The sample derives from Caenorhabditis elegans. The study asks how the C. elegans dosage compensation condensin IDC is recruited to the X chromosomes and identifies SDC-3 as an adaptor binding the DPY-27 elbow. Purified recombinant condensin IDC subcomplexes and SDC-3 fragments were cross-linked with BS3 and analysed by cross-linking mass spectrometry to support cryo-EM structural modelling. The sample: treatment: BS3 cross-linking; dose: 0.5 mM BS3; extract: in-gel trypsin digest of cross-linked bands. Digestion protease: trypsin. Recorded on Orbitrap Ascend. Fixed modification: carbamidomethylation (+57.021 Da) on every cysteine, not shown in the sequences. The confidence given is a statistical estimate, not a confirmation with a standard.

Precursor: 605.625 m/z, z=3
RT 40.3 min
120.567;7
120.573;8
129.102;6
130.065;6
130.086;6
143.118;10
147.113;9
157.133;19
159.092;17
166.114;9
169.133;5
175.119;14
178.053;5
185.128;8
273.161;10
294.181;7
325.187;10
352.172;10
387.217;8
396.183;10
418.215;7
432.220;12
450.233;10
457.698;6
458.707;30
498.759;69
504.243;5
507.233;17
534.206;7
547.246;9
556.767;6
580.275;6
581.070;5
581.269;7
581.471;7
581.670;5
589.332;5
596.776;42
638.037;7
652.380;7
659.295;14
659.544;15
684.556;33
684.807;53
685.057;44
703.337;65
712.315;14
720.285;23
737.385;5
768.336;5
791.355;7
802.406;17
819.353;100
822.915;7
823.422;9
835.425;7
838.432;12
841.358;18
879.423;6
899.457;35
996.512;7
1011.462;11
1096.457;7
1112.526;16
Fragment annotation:
mz,ion
175.119,y1 +R
432.220,y3 +QE
547.246,y4 +D
703.337,y6 +VG
352.172,y6 2+
802.406,y7 +V
899.457,y8 +P
450.233,y8 2+
996.512,y9 +P
498.759,y9 2+
534.206,b5
720.285,b6 +W
819.353,b7 +V
458.707,b8 2+ +P
507.233,b9 2+ +P
1112.526,b10 +V
556.767,b10 2+
791.355,a7
294.181,VPP internal
159.092,imm. W
Proposed peptides: {"ND(-h2o)NAHWVPPVVGDQER": "medium, 80%", "none of these": "very low, 20%"}
Measured neutral mass: 1813.853 Da